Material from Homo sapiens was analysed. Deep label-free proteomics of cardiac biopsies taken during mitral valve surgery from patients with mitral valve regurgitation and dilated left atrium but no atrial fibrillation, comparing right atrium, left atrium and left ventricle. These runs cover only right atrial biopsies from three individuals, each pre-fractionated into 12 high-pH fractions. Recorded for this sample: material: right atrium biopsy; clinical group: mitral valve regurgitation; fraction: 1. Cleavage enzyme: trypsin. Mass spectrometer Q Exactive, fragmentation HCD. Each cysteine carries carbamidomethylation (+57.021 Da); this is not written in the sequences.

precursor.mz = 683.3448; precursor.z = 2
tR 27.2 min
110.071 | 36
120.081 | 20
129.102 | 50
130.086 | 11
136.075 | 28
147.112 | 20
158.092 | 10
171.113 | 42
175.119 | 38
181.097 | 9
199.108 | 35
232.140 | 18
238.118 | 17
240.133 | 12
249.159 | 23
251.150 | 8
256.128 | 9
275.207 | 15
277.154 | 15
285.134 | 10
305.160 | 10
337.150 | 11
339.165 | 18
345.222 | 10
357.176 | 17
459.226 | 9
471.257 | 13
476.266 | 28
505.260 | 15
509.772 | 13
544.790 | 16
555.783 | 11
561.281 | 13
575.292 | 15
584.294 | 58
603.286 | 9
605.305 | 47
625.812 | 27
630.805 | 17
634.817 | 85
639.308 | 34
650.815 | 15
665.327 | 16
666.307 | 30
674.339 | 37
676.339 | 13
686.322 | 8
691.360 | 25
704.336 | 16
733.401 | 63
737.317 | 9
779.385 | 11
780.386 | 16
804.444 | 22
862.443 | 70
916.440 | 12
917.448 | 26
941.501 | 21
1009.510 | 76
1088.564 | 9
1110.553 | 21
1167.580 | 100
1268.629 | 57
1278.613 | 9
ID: PTGTFEKEMIGR
Confidence: 99%
Molecular formula: C59H96N16O19S | Theoretical neutral mass: 1364.6758 Da | Error: -0.6 ppm | Backbone bonds with an ion: 11 of 11
Ion assignments:
110.071 | 36 <?>
120.081 | 20 <imm F>
129.102 | 50 <?>
130.086 | 11 <?>
136.075 | 28 <?>
147.112 | 20 <?>
158.092 | 10 <y1-NH3>
171.113 | 42 <a2>
175.119 | 38 <y1>
181.097 | 9 <b2-H2O>
199.108 | 35 <b2>
232.140 | 18 <y2>
238.118 | 17 <b3-H2O>
240.133 | 12 <?>
249.159 | 23 <?>
251.150 | 8 <?>
256.128 | 9 <b3>
275.207 | 15 <?>
277.154 | 15 <?>
285.134 | 10 <?>
305.160 | 10 <?>
337.150 | 11 <?>
339.165 | 18 <b4-H2O>
345.222 | 10 <y3>
357.176 | 17 <b4>
459.226 | 9 <?>
471.257 | 13 <?>
476.266 | 28 <y4>
505.260 | 15 <y8²⁺>
509.772 | 13 <?>
544.790 | 16 <?>
555.783 | 11 <y9²⁺>
561.281 | 13 <?>
575.292 | 15 <y10-H2O²⁺>
584.294 | 58 <y10²⁺>
603.286 | 9 <?>
605.305 | 47 <y5>
625.812 | 27 <y11-H2O²⁺>
630.805 | 17 <?>
634.817 | 85 <y11²⁺>
639.308 | 34 <?>
650.815 | 15 <?>
665.327 | 16 <?>
666.307 | 30 <?>
674.339 | 37 <p-H2O²⁺>
676.339 | 13 <?>
686.322 | 8 <?>
691.360 | 25 <?>
704.336 | 16 <?>
733.401 | 63 <y6>
737.317 | 9 <?>
779.385 | 11 <?>
780.386 | 16 <?>
804.444 | 22 <?>
862.443 | 70 <y7>
916.440 | 12 <?>
917.448 | 26 <?>
941.501 | 21 <?>
1009.510 | 76 <y8>
1088.564 | 9 <?>
1110.553 | 21 <y9>
1167.580 | 100 <y10>
1268.629 | 57 <y11>
1278.613 | 9 <?>